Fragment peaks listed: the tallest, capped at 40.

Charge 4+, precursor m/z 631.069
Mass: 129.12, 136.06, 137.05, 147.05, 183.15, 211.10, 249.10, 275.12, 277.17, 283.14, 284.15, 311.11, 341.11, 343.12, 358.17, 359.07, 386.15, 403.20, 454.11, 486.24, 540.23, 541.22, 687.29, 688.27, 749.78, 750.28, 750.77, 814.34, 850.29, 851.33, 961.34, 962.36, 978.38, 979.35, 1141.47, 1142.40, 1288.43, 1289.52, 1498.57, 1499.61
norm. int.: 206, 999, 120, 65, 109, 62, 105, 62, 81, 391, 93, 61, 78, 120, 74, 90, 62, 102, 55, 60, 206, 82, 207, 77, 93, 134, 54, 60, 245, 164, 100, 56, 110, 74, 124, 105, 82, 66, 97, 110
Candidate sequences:
1. YFENDLLKPIFYQYFHQGAK - high
PTMs: none | Molecular formula: C123H169N27O31 | Monoisotopic mass: 2520.2478 Da | Cleavages seen: 12 of 19 | Protein match: Glycine amidinotransferase (Tery_3130, Q10ZR4) | Residues: 142-161 | Measured neutral mass: 2520.247 Da | Order not fixed by the main ion series: Y1-F2, E3-L7, P9-I10, G18-A19
Matched peaks: 147.05 y1 | 275.12 y3 | 403.20 y4 | 540.23 y5 | 687.29 y6 | 850.29 y7 | 978.38 y8 | 1141.47 y9 | 1288.43 y10 | 1498.57 y12 | 750.28 y12^2 | 814.34 y13^2 | 311.11 b2 | 386.15 y4-NH3 | 961.34 y8-NH3 | 283.14 a2 | 129.12 y1-H2O or y3-H2O^2 | 136.06 immonium Y | 541.22 y5 M+1 | 688.27 y6 M+1 | 851.33 y7 M+1 | 962.36 y8-NH3 M+1 | 979.35 y8 M+1 | 1142.40 y9 M+1 | 1289.52 y10 M+1 | 1499.61 y12 M+1

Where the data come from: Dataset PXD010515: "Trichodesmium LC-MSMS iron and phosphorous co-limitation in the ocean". The material is from Trichodesmium erythraeum IMS101. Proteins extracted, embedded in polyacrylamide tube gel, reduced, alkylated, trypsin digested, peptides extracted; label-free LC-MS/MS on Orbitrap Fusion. Sample details: strain: IMS101. Proteolytic enzyme: trypsin. For these measurements the instrument was Orbitrap Fusion. Fragments were measured at unit resolution, so match them within 0.5 m/z.